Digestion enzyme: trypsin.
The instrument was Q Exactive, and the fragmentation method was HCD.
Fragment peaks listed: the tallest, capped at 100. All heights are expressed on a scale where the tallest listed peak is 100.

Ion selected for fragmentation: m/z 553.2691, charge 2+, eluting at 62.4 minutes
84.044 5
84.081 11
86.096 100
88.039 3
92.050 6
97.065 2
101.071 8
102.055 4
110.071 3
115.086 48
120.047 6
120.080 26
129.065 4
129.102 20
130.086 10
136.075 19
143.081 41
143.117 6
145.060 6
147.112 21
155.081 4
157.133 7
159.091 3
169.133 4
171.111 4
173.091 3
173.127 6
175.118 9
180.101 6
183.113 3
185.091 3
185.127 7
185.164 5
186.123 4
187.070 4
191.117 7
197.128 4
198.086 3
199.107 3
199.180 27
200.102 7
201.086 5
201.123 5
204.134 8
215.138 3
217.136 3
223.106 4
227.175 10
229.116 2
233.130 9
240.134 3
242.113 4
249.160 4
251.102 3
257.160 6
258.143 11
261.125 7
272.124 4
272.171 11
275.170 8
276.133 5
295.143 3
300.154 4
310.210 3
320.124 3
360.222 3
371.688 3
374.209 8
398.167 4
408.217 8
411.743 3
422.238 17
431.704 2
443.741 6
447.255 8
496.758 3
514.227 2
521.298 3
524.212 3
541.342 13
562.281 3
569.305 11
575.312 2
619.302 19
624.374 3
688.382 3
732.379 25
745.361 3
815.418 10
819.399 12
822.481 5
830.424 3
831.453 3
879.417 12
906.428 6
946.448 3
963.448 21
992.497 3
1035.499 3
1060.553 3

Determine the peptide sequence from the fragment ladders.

The precursor ion (m/z 553.2691, charge 2+) has a neutral mass of 1104.524 Da.

The y series goes from the C-terminus, and its starting value is water plus a proton (19.018):
y1 147.112: +128.094 = K
y2 275.170: +128.058 = Q
y3 422.238: +147.068 = F
y4 569.305: +147.067 = F
y6 819.399: +250.094 = a mass that would fit S + Y
y7 906.428: +87.029 = S
y8 963.448: +57.020 = G
Delta (MH+ - last y): 142.08 = maybe A + A

b ladder, read from the N-terminal end, beginning with a proton (1.007):
b2 143.081: +142.074 = maybe A + A
b3 200.102: +57.021 = G

From these steps alone: [142.074]GS[250.094]FFQK.

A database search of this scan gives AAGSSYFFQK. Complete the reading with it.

Gap 142.074 -> AA (142.074)
Gap 250.094 -> SY (250.095)
Calculated mass 1104.524 Da; observed 1104.524 Da.

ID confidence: 99%
Ion assignments: 84.04 is imm Q-NH3 | 84.08 is imm K-NH3 | 101.07 is imm Q | 115.09 is a2 | 120.08 is imm F | 129.10 is y1-H2O | 130.09 is y1-NH3 | 136.08 is imm Y | 143.08 is b2 | 147.11 is y1 | 200.10 is b3 | 257.16 is y2-H2O | 258.14 is y2-NH3 | 275.17 is y2 | 398.17 is internal SYF | 422.24 is y3 | 569.31 is y4 | 819.40 is y6 | 906.43 is y7 | 963.45 is y8